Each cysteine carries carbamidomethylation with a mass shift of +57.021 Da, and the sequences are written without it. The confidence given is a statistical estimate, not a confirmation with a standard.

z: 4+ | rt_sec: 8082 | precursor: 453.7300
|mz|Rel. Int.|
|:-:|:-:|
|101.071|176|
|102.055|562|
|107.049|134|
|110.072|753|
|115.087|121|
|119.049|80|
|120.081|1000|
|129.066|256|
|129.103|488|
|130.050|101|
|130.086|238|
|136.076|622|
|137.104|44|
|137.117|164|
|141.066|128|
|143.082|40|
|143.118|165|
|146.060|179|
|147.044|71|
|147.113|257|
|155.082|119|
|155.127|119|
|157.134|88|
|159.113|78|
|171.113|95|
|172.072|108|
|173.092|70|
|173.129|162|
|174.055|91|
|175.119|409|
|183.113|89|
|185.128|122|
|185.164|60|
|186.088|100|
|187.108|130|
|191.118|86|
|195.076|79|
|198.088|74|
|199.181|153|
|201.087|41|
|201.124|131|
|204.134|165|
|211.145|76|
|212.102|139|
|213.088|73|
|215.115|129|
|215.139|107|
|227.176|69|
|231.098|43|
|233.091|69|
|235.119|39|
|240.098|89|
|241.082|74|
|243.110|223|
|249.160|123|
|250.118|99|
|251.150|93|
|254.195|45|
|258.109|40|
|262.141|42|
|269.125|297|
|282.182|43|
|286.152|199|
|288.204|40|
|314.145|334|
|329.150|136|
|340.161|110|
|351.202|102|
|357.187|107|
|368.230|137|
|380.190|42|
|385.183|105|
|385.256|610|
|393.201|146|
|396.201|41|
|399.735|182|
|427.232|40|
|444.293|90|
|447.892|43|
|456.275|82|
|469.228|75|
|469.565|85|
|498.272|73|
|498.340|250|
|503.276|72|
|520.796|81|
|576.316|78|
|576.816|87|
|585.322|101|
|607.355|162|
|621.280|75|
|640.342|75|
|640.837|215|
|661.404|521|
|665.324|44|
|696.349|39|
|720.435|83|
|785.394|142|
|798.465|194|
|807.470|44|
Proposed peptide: AGGGAAEQ[Deamidated]EELHYIPIR (prob. 80%); AGGGAAEQEELHYIPIR isolated at M+1 (prob. 15%)
A deamidated peptide is hard to tell from a heavier isotope of the unmodified one.
Protein: Serine/threonine-protein kinase Nek9 (NEK9, Q8TD19)
Residues: 40-56
Protein's organism: Homo sapiens
Precursor neutral mass: 1810.891 Da
Peak labels (top candidate):
ion	m/z
a2	101.071
imm. E	102.055
imm. H	110.072
b2	129.066
imm. Y	136.076
internal GGG	172.072
y1	175.119
b3	186.088
a4	215.115
b4	243.110
a5	286.152
y2	288.204
b5	314.145
a6	357.187
y3-NH3	368.230
internal ELH	380.190
b6	385.183
y3	385.256
y6++	399.735
y7++	456.275
y4	498.340
y8++	520.796
y9-H2O++	576.316
y9-H2O++ isotope	576.816
y9++	585.322
y10-H2O++	640.837
y5	661.404
y13++	785.394
y6	798.465

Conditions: The biological source of the sample is Homo sapiens. The sample: material: formalin-fixed paraffin-embedded tumor tissue; clinical group: diffuse large B-cell lymphoma; mixed: patient tumor and super-SILAC cell line standard; extract: tryptic peptides, strong anion exchange fractionation. Protease used: trypsin. Precursor fragmentation: HCD.